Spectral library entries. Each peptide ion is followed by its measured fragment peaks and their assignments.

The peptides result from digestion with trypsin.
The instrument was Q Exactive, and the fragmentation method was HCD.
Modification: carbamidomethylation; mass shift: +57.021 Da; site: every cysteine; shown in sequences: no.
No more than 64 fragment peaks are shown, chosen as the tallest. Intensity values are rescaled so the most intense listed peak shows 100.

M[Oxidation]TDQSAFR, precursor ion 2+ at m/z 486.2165
101.071	17	imm Q
110.071	20	?
111.055	6	?
112.076	15	?
112.087	6	imm R-NH3
116.070	13	?
120.081	24	imm F
129.065	28	?
129.102	24	?
130.086	11	?
136.075	14	?
139.086	9	?
147.112	17	?
148.042	7	?
153.066	6	?
157.060	6	?
157.097	35	?
158.092	16	y1-NH3
159.076	7	int(SA)
166.052	6	?
167.081	12	?
171.076	18	?
175.118	72	y1
185.091	20	b2-CH4SO
199.071	22	?
203.084	8	?
216.096	8	int(QS)
221.095	29	a2
223.106	17	?
227.065	12	?
244.092	16	int(DQ)
244.165	10	?
246.180	7	?
249.089	31	b2
254.076	9	?
255.143	8	?
272.086	9	?
282.107	11	?
295.656	11	y5-H2O 2+
296.153	8	?
305.160	15	y2-NH3
322.185	34	y2
327.132	12	?
344.655	8	?
393.223	57	y3
400.170	11	?
403.692	25	y7-H2O 2+
445.211	8	?
445.707	10	?
455.274	9	?
477.206	9	p-H2O 2+
480.254	100	y4
590.298	13	y5-H2O
591.285	44	y5-NH3
608.313	82	y5
631.316	6	?
664.371	8	?
700.386	7	?
706.314	11	y6-NH3
723.340	87	y6
728.387	11	?
824.385	26	y7
834.372	44	?
835.364	23	?
Probability correct: 99%

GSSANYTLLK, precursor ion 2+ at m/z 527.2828
110.072	41	?
113.071	13	?
117.066	36	a2
120.081	46	?
127.050	14	b2-H2O
129.066	9	?
129.102	78	y1-H2O
130.086	63	y1-NH3
131.081	44	?
136.076	43	imm Y
141.066	10	?
141.102	61	?
143.118	11	?
145.061	31	b2
147.113	100	y1
157.061	9	?
158.092	11	?
159.076	29	?
169.061	12	?
169.097	48	?
175.118	24	?
186.087	16	?
186.124	49	?
187.107	10	?
196.071	34	?
197.128	10	?
201.123	9	?
214.082	41	b3-H2O
215.139	15	?
226.118	15	?
233.165	12	?
237.159	11	?
254.187	15	?
255.109	18	int(SAN-H2O)
260.196	41	y2
267.108	11	?
273.120	9	int(SAN)
278.113	14	?
282.180	32	?
283.140	14	?
285.120	12	b4-H2O
313.186	18	?
317.217	13	?
360.192	12	int(YTL-H2O)
361.151	22	?
373.280	14	y3
375.235	17	?
378.204	9	int(YTL)
396.224	12	?
398.274	11	?
426.271	9	?
470.303	14	?
474.231	15	?
474.327	35	y4
509.235	10	?
518.246	10	?
542.328	52	?
637.393	38	y5
655.408	15	?
751.436	42	y6
752.429	14	?
754.483	25	?
822.467	24	y7
909.496	19	y8
Probability correct: 99%

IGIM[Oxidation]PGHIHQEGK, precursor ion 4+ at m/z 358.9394
101.071	3	imm Q
110.071	39	imm H
120.081	4	?
129.102	27	y1-H2O
130.086	10	y1-NH3
131.081	3	?
138.066	3	?
143.117	100	a2
147.112	10	y1
155.093	3	?
157.133	4	?
167.092	5	y3 2+
171.112	37	b2
175.119	8	?
180.102	9	?
181.096	4	?
185.128	3	?
186.124	7	y2-H2O
195.088	8	int(GH)
204.133	25	y2
223.155	6	int(HI-CO)
238.118	3	?
240.097	4	int(QE-H2O)
251.149	6	int(HI)
254.151	3	?
258.107	3	int(QE)
261.127	3	int(IM[Oxidation])
266.125	6	int(HQ)
292.140	11	int(PGH)
302.116	3	int(M[Oxidation]PG)
315.130	3	int(QEG)
315.165	8	y3-H2O
330.118	3	?
333.175	6	y3
347.500	4	?
362.520	4	?
370.197	3	?
377.155	3	?
377.229	3	?
405.223	7	int(PGHI)
424.723	11	y7 2+
443.225	5	y4-H2O
444.205	10	y4-NH3
445.221	3	?
453.230	6	y8 2+
461.234	6	y4
489.277	4	?
492.754	3	y9-H2O 2+
493.248	3	y9-NH3 2+
501.757	20	y9 2+
511.740	4	?
542.279	3	int(PGHIH)
543.278	8	y10-CH4SO 2+
575.275	3	y10 2+
580.280	3	y5-H2O
598.293	15	y5
670.343	3	int(PGHIHQ)
702.339	3	?
711.371	7	y6
799.391	3	?
848.429	4	y7
874.419	3	?
884.833	3	?
905.442	6	y8
Probability correct: 99%

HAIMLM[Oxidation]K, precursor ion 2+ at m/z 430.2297
104.053	5	imm M
110.071	100	imm H
112.087	3	?
120.081	25	?
129.102	57	y1-H2O
130.086	27	y1-NH3
136.075	15	?
136.086	7	?
138.066	6	?
142.085	3	?
143.117	47	?
147.112	32	y1
155.081	9	?
157.134	3	int(AI-CO)
158.093	3	?
159.037	3	?
164.081	3	?
169.134	3	?
171.112	8	?
175.118	7	?
180.101	6	?
181.108	22	a2
183.112	4	?
185.128	6	int(AI)
187.107	5	?
201.122	3	?
209.102	54	b2
212.139	6	?
217.136	5	int(IM-CO)
230.148	17	y2-CH4SO
245.130	7	int(IM)
245.864	3	?
246.177	4	?
249.097	5	?
251.151	7	?
271.146	4	?
294.146	10	y2
304.177	15	b3-H2O
316.168	6	int(AIM)
317.217	4	?
322.186	19	b3
328.166	3	?
343.234	5	y3-CH4SO
358.212	6	int(IML)
382.852	3	?
397.251	5	?
398.228	27	p-CH4SO 2+
407.231	5	y3
412.153	4	?
425.229	4	a4
453.226	24	b4
474.272	5	y4-CH4SO
499.197	3	?
507.702	3	?
526.215	3	?
526.292	6	?
538.317	5	a5
543.250	3	?
563.736	3	?
566.310	13	b5
587.353	10	y5-CH4SO
651.344	4	?
658.389	12	y6-CH4SO
689.355	12	?
Probability correct: 99%